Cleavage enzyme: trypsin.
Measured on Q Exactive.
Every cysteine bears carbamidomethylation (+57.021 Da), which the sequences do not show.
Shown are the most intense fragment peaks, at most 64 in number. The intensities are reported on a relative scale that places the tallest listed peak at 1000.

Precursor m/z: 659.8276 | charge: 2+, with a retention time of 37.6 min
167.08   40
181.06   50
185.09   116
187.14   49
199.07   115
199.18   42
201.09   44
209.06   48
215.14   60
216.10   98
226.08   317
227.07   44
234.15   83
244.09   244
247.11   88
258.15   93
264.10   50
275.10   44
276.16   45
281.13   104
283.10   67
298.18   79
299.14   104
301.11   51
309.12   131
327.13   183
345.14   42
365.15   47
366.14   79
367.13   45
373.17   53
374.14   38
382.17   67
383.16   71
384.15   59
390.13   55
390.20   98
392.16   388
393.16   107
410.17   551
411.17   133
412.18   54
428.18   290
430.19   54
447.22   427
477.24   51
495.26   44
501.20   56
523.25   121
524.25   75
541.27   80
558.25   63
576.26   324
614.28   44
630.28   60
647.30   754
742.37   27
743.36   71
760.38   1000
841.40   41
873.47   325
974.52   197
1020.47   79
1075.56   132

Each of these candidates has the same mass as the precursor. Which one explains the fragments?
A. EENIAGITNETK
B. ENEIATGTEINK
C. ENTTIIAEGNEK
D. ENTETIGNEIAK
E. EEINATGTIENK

Candidate C.

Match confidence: 99%
Interpreted peaks:
* 760.38 = y7
* 647.30 = y6
* 447.22 = y4
* 873.47 = y8
* 576.26 = y5
* 226.08 = b2-H2O
* 428.18 = b4-H2O
* 244.09 = b2
* 974.52 = y9
* 327.13 = b3-H2O
* 1075.56 = y10
* 216.10 = a2
* 390.20 = y3
* 258.15 = y2-H2O
* 541.27 = b5-H2O
* 743.36 = y7-NH3
* 283.10 = int EGN-H2O
* 558.25 = y5-H2O
* 630.28 = y6-NH3
* 215.14 = int TI
* 430.19 = y4-NH3
* 373.17 = y3-NH3
* 301.11 = int EGN
* 187.14 = int TI-CO
* 276.16 = y2
* 227.07 = b2-NH3
* 201.09 = int AE
* 345.14 = b3
* 742.37 = y7-H2O